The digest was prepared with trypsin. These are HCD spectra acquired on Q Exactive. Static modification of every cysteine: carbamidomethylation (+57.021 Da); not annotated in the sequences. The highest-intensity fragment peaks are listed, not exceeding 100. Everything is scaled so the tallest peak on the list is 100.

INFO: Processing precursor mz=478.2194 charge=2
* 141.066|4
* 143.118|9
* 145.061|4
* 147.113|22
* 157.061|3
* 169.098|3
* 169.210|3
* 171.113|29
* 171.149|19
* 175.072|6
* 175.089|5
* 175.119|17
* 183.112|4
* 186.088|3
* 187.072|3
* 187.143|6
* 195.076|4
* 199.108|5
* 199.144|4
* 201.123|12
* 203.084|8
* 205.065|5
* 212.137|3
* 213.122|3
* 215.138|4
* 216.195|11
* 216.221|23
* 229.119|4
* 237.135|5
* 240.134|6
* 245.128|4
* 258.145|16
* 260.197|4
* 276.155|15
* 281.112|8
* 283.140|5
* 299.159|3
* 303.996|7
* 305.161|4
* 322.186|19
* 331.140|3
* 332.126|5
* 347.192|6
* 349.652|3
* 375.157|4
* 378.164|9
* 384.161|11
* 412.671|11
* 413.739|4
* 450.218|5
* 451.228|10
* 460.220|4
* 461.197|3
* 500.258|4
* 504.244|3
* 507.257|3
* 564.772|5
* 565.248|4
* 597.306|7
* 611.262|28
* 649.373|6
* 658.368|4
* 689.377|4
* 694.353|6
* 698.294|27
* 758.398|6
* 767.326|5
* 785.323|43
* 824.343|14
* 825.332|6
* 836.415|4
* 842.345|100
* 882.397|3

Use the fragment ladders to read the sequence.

Precursor at m/z 478.2194 and 2+, hence neutral mass 954.424 Da.

y ladder as read from the C-terminus, with water plus a proton (19.018) as the base:
y1 175.119: +156.101 = R
y2 322.186: +147.067 = F
y3 451.228: +129.042 = E
y4 611.262: +160.034 = C(+57.02)
y5 698.294: +87.032 = S
y6 785.323: +87.029 = S
y7 842.345: +57.022 = G
Last y -> MH+ (whole peptide): 113.09 = L/I

b-ion series, N-terminus onward, starting at 1.007 (a proton):
b2 171.113: +170.106 = a gap (could be A + V, or G + L/I, in either order)
b3 258.145: +87.032 = S

Calculated mass 954.423 Da; matched peptide LGSSCEFR. The steps do not tell L from I, so the letters chosen there are not shown by the ladders.

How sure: 0.99
Interpreted peaks:
175.119	y1
322.186	y2
451.228	y3
611.262	y4
698.294	y5
349.652	y5²⁺
785.323	y6
842.345	y7
171.113	b2
258.145	b3
305.161	y2-NH3
384.161	y6-H2O²⁺
824.343	y7-H2O
412.671	y7-H2O²⁺
240.134	b3-H2O
143.118	a2
145.061	internal-GS
157.061	internal-SS-H2O
175.072	internal-SS